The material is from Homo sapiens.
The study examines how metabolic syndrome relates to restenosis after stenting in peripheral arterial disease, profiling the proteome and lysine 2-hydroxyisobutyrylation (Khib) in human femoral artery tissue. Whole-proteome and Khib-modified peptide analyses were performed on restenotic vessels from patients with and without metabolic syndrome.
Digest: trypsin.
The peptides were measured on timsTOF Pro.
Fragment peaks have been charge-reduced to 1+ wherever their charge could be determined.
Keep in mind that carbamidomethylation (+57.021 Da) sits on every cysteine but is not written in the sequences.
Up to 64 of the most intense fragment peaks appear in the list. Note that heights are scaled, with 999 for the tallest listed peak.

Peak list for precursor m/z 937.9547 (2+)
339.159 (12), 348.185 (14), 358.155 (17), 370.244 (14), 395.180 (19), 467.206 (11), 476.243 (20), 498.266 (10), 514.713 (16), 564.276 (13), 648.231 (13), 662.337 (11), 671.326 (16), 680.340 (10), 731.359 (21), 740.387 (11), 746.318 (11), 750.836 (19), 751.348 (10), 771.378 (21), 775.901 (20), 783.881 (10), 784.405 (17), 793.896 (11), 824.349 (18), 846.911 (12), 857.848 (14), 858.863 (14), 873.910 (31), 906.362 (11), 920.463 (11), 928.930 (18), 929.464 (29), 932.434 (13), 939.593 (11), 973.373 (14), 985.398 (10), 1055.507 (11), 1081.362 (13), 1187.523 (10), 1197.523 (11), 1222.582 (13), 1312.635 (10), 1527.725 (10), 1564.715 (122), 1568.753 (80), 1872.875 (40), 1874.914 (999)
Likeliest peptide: SHTSLKDELSDVSQGGSK
Confidence in the match: toss-up, 60%
Other possibilities: another sequence or form (toss-up, 40%)
Measured neutral mass: 1873.895 Da
Peak annotations: 348.19 -> y4+, 476.24 -> y5+, 662.34 -> y7+, 1312.64 -> b12+, 1527.73 -> b14+, 783.88 -> b15-H2O++, 928.93 -> p-H2O++